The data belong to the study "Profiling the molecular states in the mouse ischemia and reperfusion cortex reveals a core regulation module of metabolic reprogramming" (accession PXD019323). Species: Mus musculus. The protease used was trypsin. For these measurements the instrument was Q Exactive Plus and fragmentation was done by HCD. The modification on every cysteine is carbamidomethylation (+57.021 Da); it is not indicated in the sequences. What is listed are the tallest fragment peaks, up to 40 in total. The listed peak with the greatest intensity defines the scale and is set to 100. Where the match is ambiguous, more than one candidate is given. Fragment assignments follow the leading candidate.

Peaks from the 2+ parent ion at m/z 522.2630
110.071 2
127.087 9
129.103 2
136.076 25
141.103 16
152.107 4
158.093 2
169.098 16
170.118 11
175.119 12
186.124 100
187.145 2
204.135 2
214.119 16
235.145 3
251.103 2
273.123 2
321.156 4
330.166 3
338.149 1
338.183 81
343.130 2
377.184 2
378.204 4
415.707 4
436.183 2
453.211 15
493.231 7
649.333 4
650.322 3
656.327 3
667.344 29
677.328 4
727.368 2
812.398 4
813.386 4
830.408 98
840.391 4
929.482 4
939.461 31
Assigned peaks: 136.076 = immonium Y, 158.093 = y1-NH3, 175.119 = y1, 186.124 = a2, 214.119 = b2, 321.156 = y2-NH3, 330.166 = internal K[hydroxyisobutyryl]D, 338.183 = y2, 377.184 = b3, 378.204 = internal YK[hydroxyisobutyryl], 415.707 = y5^2, 436.183 = y3-NH3, 453.211 = y3, 493.231 = internal YK[hydroxyisobutyryl]D, 649.333 = y4-H2O, 650.322 = y4-NH3, 667.344 = y4, 812.398 = y5-H2O, 813.386 = y5-NH3, 830.408 = y5, 929.482 = y6
Ranked matches:
- NVYK[hydroxyisobutyryl]DYR	90%
Chemical formula: C47H70N12O15
Monoisotopic mass: 1042.5084 Da
Intensity explained: 78%
Precursor neutral mass: 1042.511 Da
Residues the ladder does not order: none